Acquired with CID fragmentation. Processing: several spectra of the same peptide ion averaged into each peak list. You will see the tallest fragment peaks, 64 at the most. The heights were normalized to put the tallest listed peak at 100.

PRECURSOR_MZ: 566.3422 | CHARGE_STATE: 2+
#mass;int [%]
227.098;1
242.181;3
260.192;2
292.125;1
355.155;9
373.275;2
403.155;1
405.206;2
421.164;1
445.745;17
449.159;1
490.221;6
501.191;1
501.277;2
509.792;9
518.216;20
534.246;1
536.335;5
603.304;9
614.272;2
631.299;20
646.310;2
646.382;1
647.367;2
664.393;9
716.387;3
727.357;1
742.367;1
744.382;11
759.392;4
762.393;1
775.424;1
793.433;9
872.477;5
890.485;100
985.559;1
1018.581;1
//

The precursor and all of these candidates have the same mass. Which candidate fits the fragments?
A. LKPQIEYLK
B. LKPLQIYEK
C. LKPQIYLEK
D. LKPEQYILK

D, which is LKPEQYILK. Compare the matched b and y ions: 9 for A, 7 for B, 7 for C and 13 for D.

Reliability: 99%
Annotation:
227.10  internal PE
242.18  b2
260.19  y2
292.13  internal QY
355.16  internal PEQ
373.28  y3
403.16  internal EQY-H2O
405.21  internal QYI
421.16  internal EQY
445.75  y7^2
501.28  y8-NH3^2
509.79  y8^2
518.22  internal PEQY
534.25  internal EQYI
536.34  y4
631.30  internal PEQYI
647.37  y5-NH3
664.39  y5
742.37  b6-NH3
744.38  internal PEQYIL
759.39  b6
775.42  y6-H2O
793.43  y6
872.48  b7
890.49  y7
985.56  b8
1018.58  y8